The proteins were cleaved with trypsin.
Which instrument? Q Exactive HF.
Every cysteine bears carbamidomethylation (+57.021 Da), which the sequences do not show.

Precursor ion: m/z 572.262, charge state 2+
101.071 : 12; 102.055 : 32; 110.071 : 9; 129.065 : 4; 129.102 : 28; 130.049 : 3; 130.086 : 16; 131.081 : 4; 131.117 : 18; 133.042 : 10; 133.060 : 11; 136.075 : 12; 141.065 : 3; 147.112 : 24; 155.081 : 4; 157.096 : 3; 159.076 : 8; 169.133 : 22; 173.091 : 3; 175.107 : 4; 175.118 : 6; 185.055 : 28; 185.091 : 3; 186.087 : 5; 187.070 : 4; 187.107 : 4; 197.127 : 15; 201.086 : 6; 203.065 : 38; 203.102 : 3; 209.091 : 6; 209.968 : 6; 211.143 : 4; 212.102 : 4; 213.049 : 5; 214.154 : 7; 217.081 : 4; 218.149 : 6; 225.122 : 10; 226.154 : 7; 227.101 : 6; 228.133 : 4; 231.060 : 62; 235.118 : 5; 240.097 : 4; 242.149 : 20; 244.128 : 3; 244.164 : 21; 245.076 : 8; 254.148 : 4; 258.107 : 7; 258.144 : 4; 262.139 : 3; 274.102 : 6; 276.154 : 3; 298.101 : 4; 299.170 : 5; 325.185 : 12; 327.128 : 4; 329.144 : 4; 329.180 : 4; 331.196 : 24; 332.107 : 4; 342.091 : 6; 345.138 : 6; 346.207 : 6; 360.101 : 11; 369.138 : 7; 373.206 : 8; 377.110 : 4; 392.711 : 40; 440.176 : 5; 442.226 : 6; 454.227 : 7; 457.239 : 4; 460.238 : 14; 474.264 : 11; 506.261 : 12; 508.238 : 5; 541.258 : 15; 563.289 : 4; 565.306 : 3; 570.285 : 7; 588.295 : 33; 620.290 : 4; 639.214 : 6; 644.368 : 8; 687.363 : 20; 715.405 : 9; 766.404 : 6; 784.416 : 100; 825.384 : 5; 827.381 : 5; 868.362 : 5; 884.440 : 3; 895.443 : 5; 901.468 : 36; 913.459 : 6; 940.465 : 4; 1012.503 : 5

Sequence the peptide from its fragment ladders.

In neutral form, the 2+ precursor at m/z 572.262 has a mass of 1142.509 Da.

y-ion ladder, read starting at the C-terminus, from H2O plus a proton (19.018):
y1 147.112: +128.094 = K
y2 244.164: +97.052 = P
y3 331.196: +87.032 = S
y4 460.238: +129.042 = E
y5 588.295: +128.057 = Q
y6 687.363: +99.068 = V
y7 784.416: +97.053 = P
y8 913.459: +129.043 = E
Final y -> MH+: 230.06 = a mass that would fit D + D

Reading the b ions from the N-terminus, with a proton (1.007) as the start:
b2 231.060: +230.053 = a mass that would fit D + D
b3 360.101: +129.041 = E

These steps get as far as {230.053}EPVQESPK, leaving the gaps open.

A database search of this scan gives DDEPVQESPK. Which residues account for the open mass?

230.053 Da is DD, whose residues add up to 230.054.
Peptide mass: 1142.509 Da (calculated).

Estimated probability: 0.99
Fragment annotation:
101.071: Imm-Q
102.055: Imm-E
129.102: y1-H2O+
130.086: y1-NH3+
147.112: y1+
157.096: SP-CO internal
169.133: PV-CO internal
185.091: SP internal
197.127: PV internal
203.065: a2+
209.091: EP-H2O internal
213.049: b2-H2O+
217.081: ES internal
226.154: y2-H2O+
227.101: EP internal
228.133: VQ internal
231.060: b2+
240.097: QE-H2O internal
244.164: y2+
245.076: DE internal
258.107: QE internal
325.185: PVQ internal
327.128: QES-H2O internal
331.196: y3+
332.107: a3+
342.091: b3-H2O+
345.138: QES internal
360.101: b3+
392.711: y7++
442.226: y4-H2O+
454.227: EPVQ internal
460.238: y4+
541.258: PVQES internal
570.285: y5-H2O+
588.295: y5+
687.363: y6+
766.404: y7-H2O+
784.416: y7+
895.443: y8-H2O+
913.459: y8+
Probably co-isolated: IQGEAAVQQAK (2+), giving y2+ 218.149, b2+ 242.149, b3+ 299.170, y3+ 346.207, y4+ 474.264, y6+ 644.368, y7+ 715.405, y9+ 901.468